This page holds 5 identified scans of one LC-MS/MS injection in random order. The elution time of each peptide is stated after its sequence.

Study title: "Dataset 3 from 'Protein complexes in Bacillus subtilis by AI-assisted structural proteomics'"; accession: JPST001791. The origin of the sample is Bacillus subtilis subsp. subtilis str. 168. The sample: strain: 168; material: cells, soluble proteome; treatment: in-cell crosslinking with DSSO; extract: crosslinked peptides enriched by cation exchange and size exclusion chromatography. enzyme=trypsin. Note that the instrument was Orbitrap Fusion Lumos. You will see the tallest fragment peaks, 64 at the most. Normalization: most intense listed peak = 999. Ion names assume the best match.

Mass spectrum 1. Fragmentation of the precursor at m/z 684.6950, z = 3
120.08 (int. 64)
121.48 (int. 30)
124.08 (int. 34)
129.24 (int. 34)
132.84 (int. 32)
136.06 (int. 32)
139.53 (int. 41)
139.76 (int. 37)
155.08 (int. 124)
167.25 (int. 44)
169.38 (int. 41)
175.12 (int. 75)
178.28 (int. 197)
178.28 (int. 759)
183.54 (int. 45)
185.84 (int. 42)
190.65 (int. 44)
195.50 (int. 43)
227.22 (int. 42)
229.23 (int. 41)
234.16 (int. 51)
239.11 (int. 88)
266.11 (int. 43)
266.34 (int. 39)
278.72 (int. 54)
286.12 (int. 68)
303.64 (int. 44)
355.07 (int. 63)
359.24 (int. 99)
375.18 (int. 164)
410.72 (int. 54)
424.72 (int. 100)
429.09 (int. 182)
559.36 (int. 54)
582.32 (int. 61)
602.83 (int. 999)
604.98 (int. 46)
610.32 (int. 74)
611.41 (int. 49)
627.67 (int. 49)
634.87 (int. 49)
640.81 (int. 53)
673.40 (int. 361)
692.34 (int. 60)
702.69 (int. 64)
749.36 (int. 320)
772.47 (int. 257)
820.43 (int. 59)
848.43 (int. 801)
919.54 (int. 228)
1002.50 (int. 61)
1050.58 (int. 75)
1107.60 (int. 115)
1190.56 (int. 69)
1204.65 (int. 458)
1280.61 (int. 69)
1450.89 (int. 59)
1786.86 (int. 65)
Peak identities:
175.12 → y(1)
359.24 → y(3)
559.36 → y(5)
673.40 → y(6)
772.47 → y(7)
919.54 → y(8)
1050.58 → y(9)
1107.60 → y(10)
1204.65 → y(11)
602.83 → y(11) 2+
239.11 → b(2)
692.34 → b(6)
749.36 → b(7)
375.18 → b(7) 2+
848.43 → b(8)
424.72 → b(8) 2+
1002.50 → b(10)
1280.61 → b(12)
640.81 → b(12) 2+
820.43 → a(8)
155.08 → internal PG
286.12 → internal PGM
610.32 → internal PDLQGV
120.08 → immonium F
Best candidate: THPDLQGVPGMFVNTVALR
Confidence in the match: very strong
Retention time: 69.2 min

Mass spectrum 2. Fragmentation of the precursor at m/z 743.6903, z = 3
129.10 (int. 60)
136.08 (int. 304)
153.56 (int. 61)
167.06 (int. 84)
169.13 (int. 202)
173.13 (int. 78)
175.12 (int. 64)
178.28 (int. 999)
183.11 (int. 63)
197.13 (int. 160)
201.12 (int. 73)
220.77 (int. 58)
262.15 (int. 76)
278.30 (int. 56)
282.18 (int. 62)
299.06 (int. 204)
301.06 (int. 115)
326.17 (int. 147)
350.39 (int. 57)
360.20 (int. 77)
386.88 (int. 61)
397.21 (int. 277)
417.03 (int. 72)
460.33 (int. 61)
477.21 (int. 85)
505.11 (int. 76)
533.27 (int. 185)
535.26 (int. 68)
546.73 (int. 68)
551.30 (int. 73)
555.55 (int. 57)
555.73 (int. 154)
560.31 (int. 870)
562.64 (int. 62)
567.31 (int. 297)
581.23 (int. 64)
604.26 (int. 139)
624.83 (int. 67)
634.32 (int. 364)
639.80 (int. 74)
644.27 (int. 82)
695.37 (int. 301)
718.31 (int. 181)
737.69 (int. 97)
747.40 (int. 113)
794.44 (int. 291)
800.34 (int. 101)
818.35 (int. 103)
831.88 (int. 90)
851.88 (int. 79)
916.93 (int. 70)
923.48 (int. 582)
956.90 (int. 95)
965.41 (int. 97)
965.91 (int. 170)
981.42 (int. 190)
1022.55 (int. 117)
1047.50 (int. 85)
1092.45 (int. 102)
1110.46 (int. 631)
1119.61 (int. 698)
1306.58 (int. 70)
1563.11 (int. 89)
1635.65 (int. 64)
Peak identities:
397.21 → y(3)
567.31 → y(5)
695.37 → y(6)
794.44 → y(7)
923.48 → y(8)
1022.55 → y(9)
1119.61 → y(10)
560.31 → y(10) 2+
624.83 → y(11) 2+
818.35 → b(7)
981.42 → b(8)
1110.46 → b(9)
555.73 → b(9) 2+
604.26 → b(10) 2+
1306.58 → b(11)
718.31 → b(12) 2+
831.88 → b(14) 2+
916.93 → b(16) 2+
129.10 → y(1)-H2O
551.30 → y(10)-H2O 2+
800.34 → b(7)-H2O
1092.45 → b(9)-H2O
546.73 → b(9)-H2O 2+
851.88 → b(15)-NH3 2+
169.13 → internal PV-CO
173.13 → internal LS-CO
183.11 → internal LS-H2O
197.13 → internal PV
201.12 → internal LS
326.17 → internal EPV
136.08 → immonium Y
Best candidate: EKTEQDSYEPVEVQGLSYK
Confidence in the match: very strong
Retention time: 46.1 min

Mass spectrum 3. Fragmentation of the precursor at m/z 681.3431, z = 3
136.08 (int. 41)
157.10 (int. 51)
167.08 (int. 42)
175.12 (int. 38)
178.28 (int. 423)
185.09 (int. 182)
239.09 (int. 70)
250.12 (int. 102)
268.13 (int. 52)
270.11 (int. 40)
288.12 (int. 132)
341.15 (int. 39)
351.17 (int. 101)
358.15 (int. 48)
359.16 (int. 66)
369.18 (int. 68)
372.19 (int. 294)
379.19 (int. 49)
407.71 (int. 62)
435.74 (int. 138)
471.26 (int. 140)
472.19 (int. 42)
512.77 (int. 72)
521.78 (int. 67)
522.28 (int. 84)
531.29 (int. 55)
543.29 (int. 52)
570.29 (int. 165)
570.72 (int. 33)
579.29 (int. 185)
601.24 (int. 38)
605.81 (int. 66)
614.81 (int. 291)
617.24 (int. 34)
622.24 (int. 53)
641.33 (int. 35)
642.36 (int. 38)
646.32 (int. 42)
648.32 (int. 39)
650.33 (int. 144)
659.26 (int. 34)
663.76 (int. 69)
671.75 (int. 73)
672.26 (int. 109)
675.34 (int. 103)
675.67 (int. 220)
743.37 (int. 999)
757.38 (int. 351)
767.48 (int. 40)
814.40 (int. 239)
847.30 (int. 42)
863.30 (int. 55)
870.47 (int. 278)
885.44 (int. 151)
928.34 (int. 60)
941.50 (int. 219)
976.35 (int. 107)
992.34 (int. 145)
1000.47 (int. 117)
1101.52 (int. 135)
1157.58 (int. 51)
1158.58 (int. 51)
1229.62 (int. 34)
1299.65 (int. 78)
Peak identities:
175.12 → y(1)
531.29 → y(4)
646.32 → y(5)
743.37 → y(6)
372.19 → y(6) 2+
814.40 → y(7)
407.71 → y(7) 2+
885.44 → y(8)
1000.47 → y(9)
1101.52 → y(10)
543.29 → b(5)
642.36 → b(6)
757.38 → b(7)
379.19 → b(7) 2+
870.47 → b(8)
435.74 → b(8) 2+
941.50 → b(9)
471.26 → b(9) 2+
521.78 → b(10) 2+
1157.58 → b(11)
579.29 → b(11) 2+
614.81 → b(12) 2+
1299.65 → b(13)
650.33 → b(13) 2+
512.77 → b(10)-H2O 2+
570.29 → b(11)-H2O 2+
605.81 → b(12)-H2O 2+
641.33 → b(13)-H2O 2+
675.34 → p-H2O 3+
675.67 → p-NH3 3+
270.11 → internal ATD-H2O
288.12 → internal ATD
341.15 → internal PDQ
359.16 → internal ATDA
522.28 → b(10) 2+ isotope
1158.58 → b(11) isotope
Best candidate: RTIGDVDIATDAAPDQVER
Confidence in the match: very strong
Retention time: 44.3 min

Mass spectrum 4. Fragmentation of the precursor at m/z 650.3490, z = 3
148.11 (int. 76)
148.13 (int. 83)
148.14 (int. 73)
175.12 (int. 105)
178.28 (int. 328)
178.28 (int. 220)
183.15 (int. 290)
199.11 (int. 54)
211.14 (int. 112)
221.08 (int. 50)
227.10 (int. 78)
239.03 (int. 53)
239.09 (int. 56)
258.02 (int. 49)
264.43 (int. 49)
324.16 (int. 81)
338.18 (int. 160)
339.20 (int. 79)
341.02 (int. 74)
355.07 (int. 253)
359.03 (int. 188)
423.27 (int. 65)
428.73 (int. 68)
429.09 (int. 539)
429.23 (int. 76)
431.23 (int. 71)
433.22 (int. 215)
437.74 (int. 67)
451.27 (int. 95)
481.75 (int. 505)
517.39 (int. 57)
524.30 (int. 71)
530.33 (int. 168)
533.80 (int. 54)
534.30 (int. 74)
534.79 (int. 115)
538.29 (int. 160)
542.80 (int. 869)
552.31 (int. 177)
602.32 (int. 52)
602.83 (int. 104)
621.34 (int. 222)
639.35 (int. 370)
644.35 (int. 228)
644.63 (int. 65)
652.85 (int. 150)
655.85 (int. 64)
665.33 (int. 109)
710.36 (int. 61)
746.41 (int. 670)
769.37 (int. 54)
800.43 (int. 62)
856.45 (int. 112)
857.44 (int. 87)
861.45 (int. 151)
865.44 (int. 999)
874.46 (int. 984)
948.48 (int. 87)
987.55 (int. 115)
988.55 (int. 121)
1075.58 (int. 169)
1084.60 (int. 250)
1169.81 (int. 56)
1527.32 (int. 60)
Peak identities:
175.12 → y(1)
530.33 → y(4)
746.41 → y(6)
874.46 → y(7)
437.74 → y(7) 2+
987.55 → y(8)
1084.60 → y(9)
542.80 → y(9) 2+
655.85 → y(11) 2+
338.18 → b(3)
451.27 → b(4)
552.31 → b(5)
639.35 → b(6)
865.44 → b(8)
433.22 → b(8) 2+
481.75 → b(9) 2+
1075.58 → b(10)
538.29 → b(10) 2+
602.32 → b(11) 2+
652.85 → b(12) 2+
710.36 → b(13) 2+
856.45 → y(7)-H2O
857.44 → y(7)-NH3
428.73 → y(7)-H2O 2+
533.80 → y(9)-H2O 2+
534.30 → b(5)-H2O
621.34 → b(6)-H2O
423.27 → a(4)
644.35 → p-H2O 3+
183.15 → internal PI-CO
199.11 → internal PE-CO
211.14 → internal PI
227.10 → internal PE
324.16 → internal PEP
339.20 → internal PIQ
988.55 → y(8) isotope
Best candidate: SLHLTSPEPIQTDELLR
Confidence in the match: very strong
Retention time: 57.8 min

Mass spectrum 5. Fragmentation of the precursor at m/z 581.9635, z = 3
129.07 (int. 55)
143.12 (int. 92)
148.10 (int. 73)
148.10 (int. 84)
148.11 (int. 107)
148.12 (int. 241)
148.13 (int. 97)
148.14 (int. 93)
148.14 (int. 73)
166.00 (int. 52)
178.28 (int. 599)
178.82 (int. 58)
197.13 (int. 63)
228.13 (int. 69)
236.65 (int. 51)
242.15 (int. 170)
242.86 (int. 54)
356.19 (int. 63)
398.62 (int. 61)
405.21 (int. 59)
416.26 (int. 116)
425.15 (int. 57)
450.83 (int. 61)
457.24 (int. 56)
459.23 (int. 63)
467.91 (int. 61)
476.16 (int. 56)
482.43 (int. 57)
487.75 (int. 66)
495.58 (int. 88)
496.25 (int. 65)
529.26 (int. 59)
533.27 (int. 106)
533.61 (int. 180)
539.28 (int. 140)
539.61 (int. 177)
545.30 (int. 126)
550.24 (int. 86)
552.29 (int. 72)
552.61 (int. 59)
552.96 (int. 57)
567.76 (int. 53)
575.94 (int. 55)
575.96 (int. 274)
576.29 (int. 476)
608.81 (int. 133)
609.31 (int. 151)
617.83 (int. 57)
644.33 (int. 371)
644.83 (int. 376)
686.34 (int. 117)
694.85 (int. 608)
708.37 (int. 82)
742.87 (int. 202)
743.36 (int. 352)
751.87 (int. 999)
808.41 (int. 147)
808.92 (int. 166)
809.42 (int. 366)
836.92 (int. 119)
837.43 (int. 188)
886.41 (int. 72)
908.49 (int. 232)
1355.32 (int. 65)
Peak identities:
416.26 → y(4)
545.30 → y(5)
708.37 → y(6)
809.42 → y(7)
405.21 → y(7) 2+
908.49 → y(8)
608.81 → y(11) 2+
644.33 → y(12) 2+
694.85 → y(13) 2+
751.87 → y(14) 2+
808.41 → y(15) 2+
539.28 → y(15) 3+
836.92 → y(16) 2+
129.07 → b(2)
242.15 → b(3)
356.19 → b(4)
457.24 → b(5)
686.34 → y(13)-NH3 2+
742.87 → y(14)-H2O 2+
743.36 → y(14)-NH3 2+
459.23 → b(10)-H2O 2+
575.96 → p-H2O 3+
576.29 → p-NH3 3+
228.13 → internal LN
539.61 → y(15) 3+ isotope
609.31 → y(11) 2+ isotope
644.83 → y(12) 2+ isotope
808.92 → y(15) 2+ isotope
837.43 → y(16) 2+ isotope
Best candidate: AGLNTANGHVTYEAVAR
Confidence in the match: very strong
Retention time: 29.2 min